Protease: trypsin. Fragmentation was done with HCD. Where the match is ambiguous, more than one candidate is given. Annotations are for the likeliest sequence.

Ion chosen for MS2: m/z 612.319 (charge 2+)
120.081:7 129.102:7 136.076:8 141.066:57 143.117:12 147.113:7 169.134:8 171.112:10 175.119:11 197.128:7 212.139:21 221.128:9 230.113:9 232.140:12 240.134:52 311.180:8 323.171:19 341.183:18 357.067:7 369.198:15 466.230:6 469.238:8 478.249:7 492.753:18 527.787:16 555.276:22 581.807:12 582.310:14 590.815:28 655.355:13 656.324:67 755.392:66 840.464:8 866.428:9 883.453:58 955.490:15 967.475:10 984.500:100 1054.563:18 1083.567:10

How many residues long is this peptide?
Its length is 10 residues.

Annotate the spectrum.
175.119 (y1 +R), 232.140 (y2 +G), 369.198 (y3 +H), 555.276 (y4 +W), 656.324 (y5 +T), 755.392 (y6 +V), 883.453 (y7 +Q), 984.500 (y8 +T), 492.753 (y8^2), 1083.567 (y9 +V), 141.066 (b1 +(carb)-P), 240.134 (b2 +V), 341.183 (b3 +T), 469.238 (b4 +Q), 866.428 (y7-NH3), 967.475 (y8-NH3), 323.171 (b3-H2O), 212.139 (a2), 230.113 (int TQ)

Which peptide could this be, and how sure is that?
(carb)-PVTQVTWHGR, confident

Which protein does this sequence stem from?
Ribosome biogenesis protein BOP1 (BOP1, Q14137), residues 536 to 545.

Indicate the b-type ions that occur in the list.
b1, b2, b3 and b4.

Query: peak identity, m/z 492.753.
m/z: 492.753 | Ion: y8^2 | Description: the last 8 residues (TQVTWHGR), charge 2+

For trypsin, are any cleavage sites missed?
No.